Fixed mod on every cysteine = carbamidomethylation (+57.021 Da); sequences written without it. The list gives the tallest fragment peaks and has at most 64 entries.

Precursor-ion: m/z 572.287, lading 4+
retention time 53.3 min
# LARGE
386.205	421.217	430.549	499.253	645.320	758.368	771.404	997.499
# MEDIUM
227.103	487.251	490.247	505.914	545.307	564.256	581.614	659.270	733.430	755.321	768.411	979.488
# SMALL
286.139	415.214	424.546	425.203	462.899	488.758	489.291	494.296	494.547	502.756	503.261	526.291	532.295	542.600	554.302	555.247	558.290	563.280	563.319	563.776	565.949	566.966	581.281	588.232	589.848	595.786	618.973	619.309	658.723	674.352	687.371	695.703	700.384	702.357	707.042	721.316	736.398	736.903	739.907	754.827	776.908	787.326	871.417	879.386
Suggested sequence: DGIAKACAKAM(ox)GVPEPELIHY
How sure: fairly high, 90%
Chemical formula: C100H160N26O31S2; Calculated mass: 2285.1184 Da; Backbone bonds with an ion: 9 of 20; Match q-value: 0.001; Protein match: 38 kDa ribosome-associated protein (Rap38, Q6Y682); Protein positions: 288-308; Species: Chlamydomonas reinhardtii; Precursor neutral mass: 2285.119 Da; Stretches of unproven order: D1-I3, A4-G12, I19-H20
What each peak is: 545.31 y4, 674.35 y5, 771.40 y6, 386.21 y6 2+, 997.50 y8, 499.25 y8 2+, 286.14 b3, 595.79 b12 2+, 645.32 b13 2+, 430.55 b13 3+, 462.90 b14 3+, 758.37 b15 2+, 505.91 b15 3+, 871.42 b17 2+, 581.28 b17 3+, 618.97 b18 3+, 702.36 b20 3+, 979.49 y8-H2O, 490.25 y8-H2O 2+, 227.10 int PE, 581.61 b17 3+ iso1, 619.31 b18 3+ iso1

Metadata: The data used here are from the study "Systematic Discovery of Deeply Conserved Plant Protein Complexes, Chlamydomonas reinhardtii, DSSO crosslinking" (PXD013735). The sample derives from Chlamydomonas reinhardtii. Experimental condition: run type: fraction series; strain: UTEX 90; material: whole-cell native extract; treatment: DSSO crosslinking (0.5 mM, 1 hour); extract: size exclusion chromatography fraction of native extract; fraction: SEC fraction 14. The proteins were cleaved with chymotrypsin. Fragment spectra were generated by CID and measured on Orbitrap Fusion Lumos.